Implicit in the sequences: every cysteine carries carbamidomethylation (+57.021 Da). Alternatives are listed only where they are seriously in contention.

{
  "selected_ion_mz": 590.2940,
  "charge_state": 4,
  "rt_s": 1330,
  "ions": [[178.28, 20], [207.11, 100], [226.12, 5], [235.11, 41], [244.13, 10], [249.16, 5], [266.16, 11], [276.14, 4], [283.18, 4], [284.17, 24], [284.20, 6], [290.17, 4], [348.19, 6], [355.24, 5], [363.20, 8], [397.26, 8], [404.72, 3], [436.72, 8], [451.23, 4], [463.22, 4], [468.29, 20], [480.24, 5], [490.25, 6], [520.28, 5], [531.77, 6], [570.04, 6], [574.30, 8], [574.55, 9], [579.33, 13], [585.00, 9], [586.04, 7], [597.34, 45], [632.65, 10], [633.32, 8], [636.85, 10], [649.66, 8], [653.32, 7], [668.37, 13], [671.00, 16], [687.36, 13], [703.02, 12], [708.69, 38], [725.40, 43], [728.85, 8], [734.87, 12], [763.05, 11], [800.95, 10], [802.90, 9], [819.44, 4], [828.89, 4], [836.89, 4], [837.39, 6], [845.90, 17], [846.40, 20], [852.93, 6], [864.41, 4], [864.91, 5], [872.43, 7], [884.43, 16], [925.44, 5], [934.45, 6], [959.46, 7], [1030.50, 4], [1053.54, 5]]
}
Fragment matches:
- 207.11: a2
- 235.11: b2
- 244.13: int DK
- 266.16: y2-H2O
- 276.14: int FQ
- 284.17: y2
- 290.17: y5-H2O++
- 348.19: b3
- 363.20: y7++
- 397.26: y3
- 404.72: y8-CH4SO++
- 436.72: y8++
- 451.23: int EAIH
- 463.22: b4
- 468.29: y4
- 480.24: y9++
- 520.28: int YLDK
- 531.77: y19++++
- 574.30: p-CH4SO++++
- 574.55: p-CH4SO++++ M+1
- 579.33: y5-H2O
- 586.04: p-NH3++++
- 597.34: y5
- 632.65: y17+++
- 653.32: y12++
- 668.37: y6
- 671.00: y18+++
- 708.69: y19+++
- 725.40: y7
- 734.87: b13-H2O++
- 763.05: y20+++
- 802.90: y15++
- 836.89: b15-H2O++
- 837.39: b15-NH3++
- 845.90: b15++
- 846.40: b15++ M+1
- 872.43: y8
- 884.43: y16++
- 925.44: b8
- 959.46: y9
- 1030.50: y10
- 1053.54: b9
Assignment: AYLDKYGNKFQASM[Oxidation]GAEAIHK
Probability correct: 99%
Molecular formula: C105H160N28O32S | Calculated monoisotopic mass: 2357.1474 Da | Share of listed intensity explained: 79% | Cleavages seen: 17 of 20 | Measured neutral mass: 2357.147 Da | Residues whose order the peaks leave open: G7-N8, F10-Q11, H20-K21

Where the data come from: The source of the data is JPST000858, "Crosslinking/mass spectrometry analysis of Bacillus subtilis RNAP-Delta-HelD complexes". The digesting enzyme was trypsin. The measurements were made on Orbitrap Fusion Lumos.